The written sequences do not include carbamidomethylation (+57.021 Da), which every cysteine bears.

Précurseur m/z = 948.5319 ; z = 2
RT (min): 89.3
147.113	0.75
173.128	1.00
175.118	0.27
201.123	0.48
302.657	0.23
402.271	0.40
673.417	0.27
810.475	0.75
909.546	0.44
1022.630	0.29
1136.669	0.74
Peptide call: SLGSSNTINIVHATVAALK (90%)
Modifications: none
Molecular formula: C82H142N24O27
Intensity explained: 91%
Residues whose order the peaks leave open: S1-L2, G3-I8, A13-V15, A16-L18
Labelled peaks: 147.113 y1; 173.128 a2; 201.123 b2; 402.271 y4; 673.417 y7; 810.475 y8; 909.546 y9; 1022.630 y10; 1136.669 y11

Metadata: The material is from Microbacterium sp. LEw-1055. Sample conditions: strain: Viu22. The peptides come from proteins digested with trypsin. Measured on Q Exactive HF.